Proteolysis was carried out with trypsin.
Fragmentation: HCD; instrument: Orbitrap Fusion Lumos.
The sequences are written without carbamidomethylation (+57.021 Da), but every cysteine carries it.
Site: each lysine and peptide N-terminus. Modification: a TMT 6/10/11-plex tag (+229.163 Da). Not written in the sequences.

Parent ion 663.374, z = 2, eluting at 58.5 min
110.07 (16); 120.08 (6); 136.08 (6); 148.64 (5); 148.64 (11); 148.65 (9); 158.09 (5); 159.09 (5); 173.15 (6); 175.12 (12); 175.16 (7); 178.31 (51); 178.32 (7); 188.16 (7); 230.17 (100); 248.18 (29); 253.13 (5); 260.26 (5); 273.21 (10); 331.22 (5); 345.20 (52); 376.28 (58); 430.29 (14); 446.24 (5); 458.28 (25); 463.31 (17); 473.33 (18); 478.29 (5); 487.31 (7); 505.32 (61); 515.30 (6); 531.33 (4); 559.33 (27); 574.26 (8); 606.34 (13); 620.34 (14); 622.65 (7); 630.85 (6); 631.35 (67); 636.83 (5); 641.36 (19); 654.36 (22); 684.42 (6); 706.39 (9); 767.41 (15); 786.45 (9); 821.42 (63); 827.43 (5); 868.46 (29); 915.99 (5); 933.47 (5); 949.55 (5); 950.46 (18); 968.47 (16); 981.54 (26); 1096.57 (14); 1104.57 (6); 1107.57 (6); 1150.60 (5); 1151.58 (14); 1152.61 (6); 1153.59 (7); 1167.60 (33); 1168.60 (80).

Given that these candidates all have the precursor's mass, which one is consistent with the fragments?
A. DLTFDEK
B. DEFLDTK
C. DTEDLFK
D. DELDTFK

Best fit: A
The number of matched b and y ions is 12 for A, 4 for B, 5 for C and 4 for D.

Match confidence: 99%
Peak identities:
376.28	y1 +K
505.32	y2 +E
620.34	y3 +D
767.41	y4 +F
868.46	y5 +T
981.54	y6 +L
345.20	b1 +D
458.28	b2 +L
559.33	b3 +T
706.39	b4 +F
821.42	b5 +D
950.46	b6 +E
487.31	y2-H2O
430.29	a2
531.33	a3
654.36	precursor-H2O^2
120.08	imm F
230.17	tag ion